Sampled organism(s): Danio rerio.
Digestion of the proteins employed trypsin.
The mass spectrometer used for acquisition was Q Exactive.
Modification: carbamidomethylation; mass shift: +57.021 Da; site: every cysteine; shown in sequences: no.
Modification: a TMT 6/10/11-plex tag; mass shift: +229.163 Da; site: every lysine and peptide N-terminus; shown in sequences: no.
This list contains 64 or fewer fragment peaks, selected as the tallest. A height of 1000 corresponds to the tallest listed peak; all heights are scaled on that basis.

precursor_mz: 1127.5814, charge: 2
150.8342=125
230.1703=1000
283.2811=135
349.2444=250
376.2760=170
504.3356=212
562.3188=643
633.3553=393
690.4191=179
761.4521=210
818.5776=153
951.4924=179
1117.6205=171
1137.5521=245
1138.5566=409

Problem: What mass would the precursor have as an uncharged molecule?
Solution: 2253.148 Da, obtained as 2 × (m/z − 1.00728).

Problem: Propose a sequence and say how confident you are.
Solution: FGQAGFNADVQEAWQK - confident, 99%

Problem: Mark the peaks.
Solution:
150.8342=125 ?
230.1703=1000 tag ion
283.2811=135 ?
349.2444=250 a1
376.2760=170 y1
504.3356=212 y2
562.3188=643 b3
633.3553=393 b4
690.4191=179 y3
761.4521=210 y4
818.5776=153 ?
951.4924=179 b7
1117.6205=171 y7
1137.5521=245 b9
1138.5566=409 ?

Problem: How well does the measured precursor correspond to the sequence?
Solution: Calculated m/z: 1127.5865; error: -4.5 ppm.